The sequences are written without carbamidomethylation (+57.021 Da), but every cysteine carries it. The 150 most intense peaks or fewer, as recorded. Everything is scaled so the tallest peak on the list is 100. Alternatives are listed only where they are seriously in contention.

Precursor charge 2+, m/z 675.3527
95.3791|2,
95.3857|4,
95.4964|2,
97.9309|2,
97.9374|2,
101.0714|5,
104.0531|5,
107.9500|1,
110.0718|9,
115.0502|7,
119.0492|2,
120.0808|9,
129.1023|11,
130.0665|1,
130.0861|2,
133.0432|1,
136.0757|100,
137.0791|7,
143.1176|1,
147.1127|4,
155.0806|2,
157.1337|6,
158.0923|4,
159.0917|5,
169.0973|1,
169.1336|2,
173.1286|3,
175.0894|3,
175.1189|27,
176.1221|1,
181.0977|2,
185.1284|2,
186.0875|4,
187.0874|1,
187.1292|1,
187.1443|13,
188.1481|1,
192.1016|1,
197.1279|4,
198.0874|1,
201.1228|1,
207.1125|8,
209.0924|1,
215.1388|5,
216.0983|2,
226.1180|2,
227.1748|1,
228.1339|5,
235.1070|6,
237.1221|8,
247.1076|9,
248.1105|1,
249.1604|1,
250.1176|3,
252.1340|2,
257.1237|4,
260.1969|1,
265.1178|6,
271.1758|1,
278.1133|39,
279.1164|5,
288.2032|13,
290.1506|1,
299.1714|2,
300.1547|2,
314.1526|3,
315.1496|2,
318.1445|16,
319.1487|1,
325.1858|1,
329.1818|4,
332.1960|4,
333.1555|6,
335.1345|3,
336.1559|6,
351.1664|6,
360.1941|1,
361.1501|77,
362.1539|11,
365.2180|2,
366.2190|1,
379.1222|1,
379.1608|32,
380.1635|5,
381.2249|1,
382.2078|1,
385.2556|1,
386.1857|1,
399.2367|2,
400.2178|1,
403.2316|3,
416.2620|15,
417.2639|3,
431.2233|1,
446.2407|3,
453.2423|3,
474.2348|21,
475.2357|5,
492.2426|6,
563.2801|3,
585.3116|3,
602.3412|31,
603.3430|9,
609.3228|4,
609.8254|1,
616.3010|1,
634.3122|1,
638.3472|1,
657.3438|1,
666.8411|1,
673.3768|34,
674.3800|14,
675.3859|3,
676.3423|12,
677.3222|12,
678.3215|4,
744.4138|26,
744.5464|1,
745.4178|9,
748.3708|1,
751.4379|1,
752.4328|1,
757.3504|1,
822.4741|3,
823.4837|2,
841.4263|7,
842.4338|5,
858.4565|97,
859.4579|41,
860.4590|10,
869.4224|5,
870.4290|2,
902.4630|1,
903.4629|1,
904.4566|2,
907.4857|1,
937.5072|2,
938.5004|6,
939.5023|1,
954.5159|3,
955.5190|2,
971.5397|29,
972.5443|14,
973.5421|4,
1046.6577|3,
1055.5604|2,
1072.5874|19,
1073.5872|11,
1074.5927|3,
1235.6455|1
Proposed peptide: (+43.01)-AYTINAAWQLR
Probability correct: 0.90
Calculated mass: 1348.6888 Da; Share of listed intensity explained: 79%; Neutral mass: 1348.691 Da; Residues whose order the peaks leave open: none
Assignments: 101.0714 (imm. Q), 115.0502 (b1+), 136.0757 (imm. Y), 137.0791 (imm. Y isotope), 158.0923 (y1-NH3+), 159.0917 (imm. W), 175.1189 (y1+), 176.1221 (y1+ isotope), 186.0875 (int(NA)), 187.1443 (int(TI-CO)), 188.1481 (int(TI-CO) isotope), 197.1279 (int(TI-H2O)), 215.1388 (int(TI)), 228.1339 (int(IN)), 237.1221 (int(YT-CO)), 247.1076 (int(YT-H2O)), 248.1105 (int(YT-H2O) isotope), 250.1176 (a2+), 257.1237 (int(NAA)), 265.1178 (int(YT)), 271.1758 (y2-NH3+), 278.1133 (b2+), 279.1164 (b2+ isotope), 288.2032 (y2+), 299.1714 (int(INA)), 329.1818 (int(TIN)), 351.1664 (a3+), 361.1501 (b3-H2O+), 362.1539 (b3-H2O+ isotope), 379.1608 (b3+), 380.1635 (b3+ isotope), 399.2367 (y3-NH3+), 400.2178 (int(TINA)), 416.2620 (y3+), 417.2639 (y3+ isotope), 474.2348 (b4-H2O+), 475.2357 (b4-H2O+ isotope), 492.2426 (b4+), 585.3116 (y4-NH3+), 602.3412 (y4+), 603.3430 (y4+ isotope), 609.3228 (y10-H2O++), 609.8254 (y10-H2O++ isotope), 666.8411 (precursor-NH3++), 673.3768 (y5+), 674.3800 (y5+ isotope), 675.3859 (y5+ 2nd isotope), 677.3222 (b6+), 678.3215 (b6+ isotope), 744.4138 (y6+), 745.4178 (y6+ isotope), 841.4263 (y7-NH3+), 842.4338 (y7-NH3+ isotope), 858.4565 (y7+), 859.4579 (y7+ isotope), 860.4590 (y7+ 2nd isotope), 954.5159 (y8-NH3+), 955.5190 (y8-NH3+ isotope), 971.5397 (y8+), 972.5443 (y8+ isotope), 973.5421 (y8+ 2nd isotope), 1055.5604 (y9-NH3+), 1072.5874 (y9+), 1073.5872 (y9+ isotope), 1074.5927 (y9+ 2nd isotope), 1235.6455 (y10+)

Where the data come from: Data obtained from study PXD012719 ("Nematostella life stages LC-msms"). The sample material stems from Nematostella vectensis. The sample was digested using trypsin. Fragment spectra were generated by HCD and measured on Q Exactive.